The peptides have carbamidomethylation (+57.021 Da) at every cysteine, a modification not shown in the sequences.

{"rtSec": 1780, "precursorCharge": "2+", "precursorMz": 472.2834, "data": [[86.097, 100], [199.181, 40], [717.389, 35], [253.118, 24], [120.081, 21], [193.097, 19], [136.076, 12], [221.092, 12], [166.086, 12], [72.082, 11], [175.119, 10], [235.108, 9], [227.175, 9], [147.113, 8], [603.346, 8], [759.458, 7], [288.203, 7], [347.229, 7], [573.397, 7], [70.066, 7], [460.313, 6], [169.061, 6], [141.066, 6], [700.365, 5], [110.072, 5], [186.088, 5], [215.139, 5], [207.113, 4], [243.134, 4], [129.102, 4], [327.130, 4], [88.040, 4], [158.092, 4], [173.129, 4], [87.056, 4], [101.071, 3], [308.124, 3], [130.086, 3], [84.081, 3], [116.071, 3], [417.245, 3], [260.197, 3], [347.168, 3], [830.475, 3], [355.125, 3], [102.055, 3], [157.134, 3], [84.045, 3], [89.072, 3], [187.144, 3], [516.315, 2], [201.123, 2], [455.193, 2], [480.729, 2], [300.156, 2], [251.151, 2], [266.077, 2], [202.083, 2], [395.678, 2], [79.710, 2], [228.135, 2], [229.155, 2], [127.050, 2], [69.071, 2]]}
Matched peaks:
175.119  y1 +R
288.203  y2 +L
417.245  y3 +E
516.315  y4 +V
603.346  y5 +S
717.389  y6 +N
830.475  y7 +I
227.175  b2 +LI
158.092  y1-NH3
700.365  y6-NH3
199.181  a2
202.083  internal NS
215.139  internal EL-CO
228.135  internal IN
243.134  internal EL
72.082  immonium V
84.045  immonium E-H2O
86.097  immonium L/I
87.056  immonium N
102.055  immonium E
Candidate sequences:
- LINSVELR - 0.99
PTMs: none
Molecular formula: C41H74N12O13
Calculated mass: 942.5498 Da
Precursor neutral mass: 942.552 Da
Termini: one end was not made by the enzyme

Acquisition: Proteolytic enzyme: trypsin. Frag. method: HCD.